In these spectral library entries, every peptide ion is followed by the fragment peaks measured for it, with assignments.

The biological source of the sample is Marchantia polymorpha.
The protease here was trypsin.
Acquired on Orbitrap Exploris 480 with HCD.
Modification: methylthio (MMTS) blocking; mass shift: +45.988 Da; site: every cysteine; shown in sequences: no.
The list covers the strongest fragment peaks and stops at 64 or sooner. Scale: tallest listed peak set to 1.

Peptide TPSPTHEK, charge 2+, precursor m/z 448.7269
```text
122.081|0.072
127.868|0.084
129.102|0.481 y(1)-H2O
129.789|0.077
130.086|0.172 y(1)-NH3
147.113|0.214 y(1)
153.102|0.071
155.081|0.092
157.097|0.415 internal-PS-CO
171.113|0.545 a(2)
175.119|0.110
181.098|0.095 b(2)-H2O
185.092|0.423 internal-PS
189.462|0.085
199.108|0.444 b(2)
201.213|0.067
216.407|0.065
258.144|0.086 a(3)
267.109|0.076 internal-HE
274.883|0.069
276.154|0.104 y(2)
286.139|0.110 b(3)
306.161|0.311 y(5)++
312.179|0.088
340.673|0.147 y(6)-H2O++
349.677|0.113 y(6)++
387.144|0.078
389.196|0.101 y(7)-H2O++
395.204|0.112 y(3)-H2O
398.203|0.630 y(7)++
413.214|0.229 y(3)
465.208|0.159 internal-PTHE
514.261|0.176 y(4)
524.243|0.085
552.240|0.185
593.306|0.081 y(5)-H2O
611.314|1.000 y(5)
680.335|0.196 y(6)-H2O
698.347|0.929 y(6)
795.400|0.262 y(7)
932.496|0.073
```
Confidence: 0.99